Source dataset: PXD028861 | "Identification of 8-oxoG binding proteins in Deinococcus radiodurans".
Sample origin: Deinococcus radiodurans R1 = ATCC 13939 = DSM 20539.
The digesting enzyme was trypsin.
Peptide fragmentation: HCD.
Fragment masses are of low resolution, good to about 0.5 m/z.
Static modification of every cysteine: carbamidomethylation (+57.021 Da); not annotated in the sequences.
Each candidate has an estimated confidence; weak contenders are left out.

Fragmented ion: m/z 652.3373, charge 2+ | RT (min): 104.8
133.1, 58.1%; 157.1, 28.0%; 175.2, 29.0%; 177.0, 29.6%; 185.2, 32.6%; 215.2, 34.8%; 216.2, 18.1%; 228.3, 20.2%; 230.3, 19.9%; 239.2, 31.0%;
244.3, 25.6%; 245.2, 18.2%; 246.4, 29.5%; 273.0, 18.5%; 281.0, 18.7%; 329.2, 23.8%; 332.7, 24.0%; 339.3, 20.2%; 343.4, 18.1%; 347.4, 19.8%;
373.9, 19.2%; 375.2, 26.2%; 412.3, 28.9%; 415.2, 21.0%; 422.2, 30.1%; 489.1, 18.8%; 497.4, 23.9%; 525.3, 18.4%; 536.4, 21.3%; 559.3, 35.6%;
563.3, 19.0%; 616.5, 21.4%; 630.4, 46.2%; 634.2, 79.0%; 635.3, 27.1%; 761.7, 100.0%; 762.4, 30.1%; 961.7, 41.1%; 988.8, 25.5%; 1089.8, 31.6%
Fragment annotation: 175.2 y1, 375.2 y3, 559.3 y5, 630.4 y6, 761.7 y7, 961.7 y9, 1089.8 y10, 215.2 b2, 343.4 b3, 157.1 y1-H2O, 412.3 b4-H2O, 525.3 b5-H2O
Top candidate: DVQSLMAALAER, 99%
Modified residues: none
Elemental formula: C54H94N16O19S
Calculated mass: 1302.6602 Da
Explained intensity: 37%
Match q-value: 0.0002
Species: Deinococcus radiodurans
Precursor neutral mass: 1302.660 Da
Residues the ladder does not order: D1-V2, S4-L5, A8-L9, A10-E11